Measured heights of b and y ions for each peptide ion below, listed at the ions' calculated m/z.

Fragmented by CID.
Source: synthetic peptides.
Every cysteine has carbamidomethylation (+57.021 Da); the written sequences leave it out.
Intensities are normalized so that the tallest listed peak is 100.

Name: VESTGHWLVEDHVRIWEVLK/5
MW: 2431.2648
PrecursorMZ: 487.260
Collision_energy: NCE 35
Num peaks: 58
147.113 4 y1
180.136 1 y3 2+
229.118 100 b2
260.197 4 y2
306.143 12 b6 2+
315.196 1 y7 3+
316.150 5 b3
337.697 2 y5 2+
348.218 1 y8 3+
359.265 10 y3
393.905 39 y9 3+
394.239 39 y6 2+
399.182 5 b7 2+
417.198 2 b4
432.247 97 y10 3+
455.725 6 b8 2+
464.218 28 b12 3+
472.290 8 y7 2+
474.219 10 b5
475.261 14 y11 3+
497.241 1 b13 3+
505.259 35 b9 2+
508.284 2 y12 3+
521.824 20 y8 2+
549.274 4 b14 3+
569.780 7 b10 2+
586.969 7 b15 3+
590.353 20 y9 2+
608.005 58 y14 3+
611.278 5 b6
627.293 4 b11 2+
647.867 21 y10 2+
648.995 19 b16 3+
653.691 11 y15 3+
672.699 53 y16 3+
674.387 5 y5
692.010 10 b17 3+
706.381 20 y17 3+
712.388 55 y11 2+
725.032 24 b18 3+
735.392 7 y18 3+
745.357 1 b13 2+
761.922 37 y12 2+
778.406 1 y19 3+
787.471 1 y6
797.358 1 b7
818.464 7 y13 2+
823.408 1 b14 2+
879.950 1 b15 2+
910.442 5 b8
911.504 9 y14 2+
943.572 1 y7
972.989 9 b16 2+
980.034 1 y15 2+
1009.510 1 b9
1037.511 1 b17 2+
1138.553 1 b10
1253.580 1 b11

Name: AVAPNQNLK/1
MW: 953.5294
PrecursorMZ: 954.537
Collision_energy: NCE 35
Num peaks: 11
339.203 1 b4
374.240 3 y3
453.246 1 b5
502.298 4 y4
581.304 3 b6
616.341 4 y5
695.347 8 b7
713.394 100 y6
784.431 45 y7
808.431 10 b8
883.500 1 y8

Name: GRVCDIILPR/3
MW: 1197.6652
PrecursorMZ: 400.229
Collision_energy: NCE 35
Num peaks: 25
157.103 4 b3 2+
175.119 40 y1
193.132 3 y3 2+
214.130 2 b2
237.118 1 b4 2+
249.674 18 y4 2+
272.172 17 y2
294.632 4 b5 2+
306.216 4 y5 2+
313.198 3 b3
351.174 100 b6 2+
363.729 2 y6 2+
385.256 63 y3
407.716 19 b7 2+
464.258 14 b8 2+
473.229 5 b4
493.279 1 y8 2+
498.340 69 y4
571.329 1 y9 2+
588.256 9 b5
611.424 1 y5
701.340 18 b6
726.451 1 y6
814.424 2 b7
927.508 1 b8

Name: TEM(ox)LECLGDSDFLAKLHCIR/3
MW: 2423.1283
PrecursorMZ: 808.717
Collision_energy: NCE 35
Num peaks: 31
231.098 1 b2
288.203 3 y2
378.133 10 b3
448.234 4 y3
449.258 5 y7 2+
491.217 8 b4
579.334 12 y9 2+
585.293 12 y4
620.260 15 b5
680.364 27 y11 2+
698.377 15 y5
737.877 18 y12 2+
766.388 97 y13 2+
780.290 13 b6
822.930 30 y14 2+
826.472 5 y6
893.374 13 b7
897.509 3 y7
902.945 100 y15 2+
920.429 7 b16 2+
950.396 9 b8
1010.593 6 y8
1065.423 4 b9
1152.455 1 b10
1157.661 5 y9
1162.048 7 y19 2+
1267.482 3 b11
1272.688 3 y10
1359.720 4 y11
1414.550 1 b12
1527.634 1 b13

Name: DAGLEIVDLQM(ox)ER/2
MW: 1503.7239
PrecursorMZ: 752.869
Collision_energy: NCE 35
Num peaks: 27
244.093 6 b3
304.162 5 y2
357.177 9 b4
404.187 1 y6 2+
451.197 23 y3
453.721 1 y7 2+
486.219 22 b5
510.263 4 y8 2+
574.784 2 y9 2+
579.255 38 y4
599.304 40 b6
631.326 4 y10 2+
659.837 6 y11 2+
692.340 22 y5
695.356 2 y12 2+
698.372 46 b7
807.367 100 y6
813.399 13 b8
906.435 96 y7
926.483 29 b9
1019.519 51 y8
1054.542 15 b10
1148.562 41 y9
1201.577 6 b11
1261.646 1 y10
1318.667 1 y11
1330.620 6 b12

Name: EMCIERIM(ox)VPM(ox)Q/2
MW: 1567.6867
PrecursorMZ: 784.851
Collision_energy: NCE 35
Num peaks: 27
261.090 1 b2
294.112 2 y2
391.165 78 y3
410.178 1 b6 2+
421.121 1 b3
490.233 10 y4
518.252 1 y8 2+
534.205 1 b4
540.238 1 b8 2+
589.772 1 b9 2+
637.268 5 y5
638.298 4 b10 2+
654.809 1 y10 2+
663.248 1 b5
711.816 8 b11 2+
720.329 1 y11 2+
750.352 2 y6
819.349 2 b6
906.454 3 y7
932.433 8 b7
1035.496 3 y8
1079.468 11 b8
1148.580 1 y9
1178.537 100 b9
1275.589 1 b10
1308.611 1 y10
1422.625 1 b11

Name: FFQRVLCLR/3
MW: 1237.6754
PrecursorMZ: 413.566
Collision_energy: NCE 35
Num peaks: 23
144.605 1 y2 2+
175.119 1 y1
224.620 1 y3 2+
281.163 1 y4 2+
288.203 1 y2
290.156 2 b4 2+
295.144 11 b2
330.697 1 y5 2+
339.690 4 b5 2+
396.232 6 b6 2+
408.747 3 y6 2+
423.203 1 b3
448.234 11 y3
472.777 100 y7 2+
476.247 1 b7 2+
532.789 1 b8 2+
546.311 44 y8 2+
561.318 5 y4
579.304 1 b4
660.386 1 y5
678.372 2 b5
791.456 1 b6
951.487 1 b7

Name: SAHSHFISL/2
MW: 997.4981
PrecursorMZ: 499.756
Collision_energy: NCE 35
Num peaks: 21
159.076 1 b2
192.087 1 b4 2+
219.134 47 y2
296.135 3 b3
332.218 4 y3
334.151 13 b6 2+
352.192 1 y6 2+
383.167 1 b4
390.693 62 b7 2+
420.722 43 y7 2+
434.209 100 b8 2+
456.240 2 y8 2+
479.286 3 y4
520.226 7 b5
616.345 1 y5
667.295 23 b6
703.377 7 y6
780.379 79 b7
840.436 2 y7
867.411 5 b8
911.473 1 y8

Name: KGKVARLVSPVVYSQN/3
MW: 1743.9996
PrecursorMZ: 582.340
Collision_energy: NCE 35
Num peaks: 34
186.124 1 b2
207.147 1 b4 2+
261.119 5 y2
314.219 2 b3
320.716 1 b6 2+
348.151 17 y3
377.258 1 b7 2+
413.287 1 b4
426.793 4 b8 2+
470.309 5 b9 2+
484.324 1 b5
511.215 29 y4
568.369 27 b11 2+
610.283 8 y5
617.903 100 b12 2+
631.349 1 y11 2+
640.425 1 b6
666.867 1 y12 2+
699.435 94 b13 2+
709.352 2 y6
716.401 1 y13 2+
742.951 32 b14 2+
753.509 1 b7
780.449 1 y14 2+
806.404 4 y7
808.960 6 y15 2+
852.578 1 b8
893.436 1 y8
939.610 1 b9
992.505 1 y9
1036.663 1 b10
1135.731 1 b11
1234.799 1 b12
1484.895 1 b14

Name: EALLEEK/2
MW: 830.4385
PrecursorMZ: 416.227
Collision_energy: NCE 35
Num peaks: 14
147.113 2 y1
201.087 1 b2
259.645 1 y4 2+
276.155 26 y2
314.171 1 b3
316.187 15 y5 2+
351.705 1 y6 2+
405.198 100 y3
427.255 1 b4
518.282 34 y4
556.298 1 b5
631.366 7 y5
685.340 1 b6
702.403 1 y6